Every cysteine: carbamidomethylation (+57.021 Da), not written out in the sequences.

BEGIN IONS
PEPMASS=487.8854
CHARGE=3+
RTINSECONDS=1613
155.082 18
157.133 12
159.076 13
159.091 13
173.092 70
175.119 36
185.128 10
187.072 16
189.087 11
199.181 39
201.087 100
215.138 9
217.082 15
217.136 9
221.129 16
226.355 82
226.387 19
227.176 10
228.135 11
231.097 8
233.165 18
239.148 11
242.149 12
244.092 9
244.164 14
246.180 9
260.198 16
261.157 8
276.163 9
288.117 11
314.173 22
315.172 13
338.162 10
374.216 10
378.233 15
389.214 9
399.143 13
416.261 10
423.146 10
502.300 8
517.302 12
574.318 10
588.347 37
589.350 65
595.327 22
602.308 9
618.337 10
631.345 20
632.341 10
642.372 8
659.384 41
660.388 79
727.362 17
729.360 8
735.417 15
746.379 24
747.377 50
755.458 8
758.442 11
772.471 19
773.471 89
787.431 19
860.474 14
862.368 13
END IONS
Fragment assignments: 221.129 (y3 2+) | 595.327 (y5) | 399.143 (b3)
Interpretation: THCPPCNPGFFK
Certainty: 90%
Modified residues: only the fixed ones
Elemental formula: C65H92N18O17S2
Calculated mass: 1460.6329 Da
Precursor mass error: +1.0 ppm
Explained intensity: 4%
Cleavages seen: 3 of 11
Source protein: Endosome/lysosome-associated apoptosis and autophagy regulator 1 (ELAPOR1, Q6UXG2)
Organism: Homo sapiens
Residues the ladder does not order: T1-C3, P4-N7, P8-G9, F10-K12

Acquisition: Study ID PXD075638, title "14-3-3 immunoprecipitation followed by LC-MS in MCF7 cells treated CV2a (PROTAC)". The sample is from Homo sapiens. The sample: strain: MCF7; material: cells; extract: pan-14-3-3 immunoprecipitation. Cleavage enzyme: trypsin. Instrument and fragmentation method: Orbitrap Exploris 480, HCD.